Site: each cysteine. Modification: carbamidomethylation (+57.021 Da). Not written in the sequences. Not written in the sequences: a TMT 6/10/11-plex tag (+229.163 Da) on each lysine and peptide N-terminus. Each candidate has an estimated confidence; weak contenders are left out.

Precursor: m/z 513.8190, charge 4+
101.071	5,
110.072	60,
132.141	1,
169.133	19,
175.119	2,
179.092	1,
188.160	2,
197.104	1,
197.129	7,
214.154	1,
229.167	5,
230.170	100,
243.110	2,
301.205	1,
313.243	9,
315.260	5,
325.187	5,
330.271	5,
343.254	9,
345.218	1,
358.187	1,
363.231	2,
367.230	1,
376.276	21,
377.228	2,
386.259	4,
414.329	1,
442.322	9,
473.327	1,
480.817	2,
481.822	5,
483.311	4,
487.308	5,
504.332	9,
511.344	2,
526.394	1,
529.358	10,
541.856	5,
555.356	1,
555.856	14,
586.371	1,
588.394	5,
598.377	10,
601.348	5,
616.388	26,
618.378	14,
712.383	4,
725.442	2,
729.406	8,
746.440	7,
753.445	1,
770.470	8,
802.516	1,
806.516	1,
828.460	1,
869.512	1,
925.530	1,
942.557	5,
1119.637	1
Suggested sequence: LVSSHKPVQNQK
ID confidence: almost certain, 99%
Other candidates: none in contention
Formula: C83[13C]12H161N22[15N]3O24; Backbone bonds with an ion: 10 of 11; Protein match: Aurora kinase A (AURKA, O14965); Residues whose order the peaks leave open: P7-V8
Peak annotations: 101.071 [immonium Q], 110.072 [immonium H], 169.133 [int. PV-CO], 197.129 [int. PV], 230.170 [cleaved tag], 243.110 [int. QN], 315.260 [a(1)], 325.187 [int. PVQ], 343.254 [b(1)], 376.276 [y(1)], 377.228 [b(5)++], 414.329 [a(2)], 442.322 [b(2)], 487.308 [y(2)-NH3], 504.332 [y(2)], 511.344 [b(3)-H2O], 529.358 [b(3)], 555.856 [b(6)++], 588.394 [a(4)], 598.377 [b(4)-H2O], 601.348 [y(3)-NH3], 616.388 [b(4)], 618.378 [y(3)], 729.406 [y(4)-NH3], 746.440 [y(4)], 753.445 [b(5)], 925.530 [y(6)-NH3], 942.557 [y(6)]

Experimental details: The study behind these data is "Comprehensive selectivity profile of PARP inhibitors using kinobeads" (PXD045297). Sampled organism(s): Homo sapiens. Sample conditions: material: lysate mix of HEK293, K-562, HepG2 cells and placenta; method: kinobeads pull-down, TMT labelled. Proteolytic enzyme: trypsin.